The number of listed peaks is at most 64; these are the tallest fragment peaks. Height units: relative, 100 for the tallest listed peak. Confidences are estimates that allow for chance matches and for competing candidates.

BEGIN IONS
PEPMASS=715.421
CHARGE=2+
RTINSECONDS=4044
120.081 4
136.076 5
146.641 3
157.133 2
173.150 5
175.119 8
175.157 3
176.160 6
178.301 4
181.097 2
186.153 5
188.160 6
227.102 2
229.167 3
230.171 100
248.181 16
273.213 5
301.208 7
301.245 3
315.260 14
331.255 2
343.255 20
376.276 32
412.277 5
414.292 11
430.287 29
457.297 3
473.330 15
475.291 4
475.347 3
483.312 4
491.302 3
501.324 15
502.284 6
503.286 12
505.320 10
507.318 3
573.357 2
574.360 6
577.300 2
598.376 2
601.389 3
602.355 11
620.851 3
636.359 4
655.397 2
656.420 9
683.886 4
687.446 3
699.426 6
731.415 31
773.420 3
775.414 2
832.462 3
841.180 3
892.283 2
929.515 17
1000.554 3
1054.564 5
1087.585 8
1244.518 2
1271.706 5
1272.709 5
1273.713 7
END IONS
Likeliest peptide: [+229.1629]-ISAPTPEEK[+229.1629]
Confidence: 99%
Lower-ranked matches: -
PTMs: a TMT 6/10/11-plex tag on the N-terminus and a TMT 6/10/11-plex tag on K9
Theoretical neutral mass: 1428.8230 Da
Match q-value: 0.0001
Neutral mass: 1428.827 Da
Residues the ladder does not order: P6-E7
Marked peaks:
376.276,y1
505.320,y2
731.415,y4
832.462,y5
929.515,y6
1000.554,y7
1087.585,y8
343.255,b1
430.287,b2
501.324,b3
598.376,b4
699.426,b5
1054.564,b8
412.277,b2-H2O
483.312,b3-H2O
315.260,a1
473.330,a3
227.102,PE internal
230.171,cleaved tag

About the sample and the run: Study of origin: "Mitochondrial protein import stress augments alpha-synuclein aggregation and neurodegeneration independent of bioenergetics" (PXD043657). Material from Mus musculus was analysed. Digestion was done with trypsin. MS/MS acquired on Orbitrap Fusion Lumos.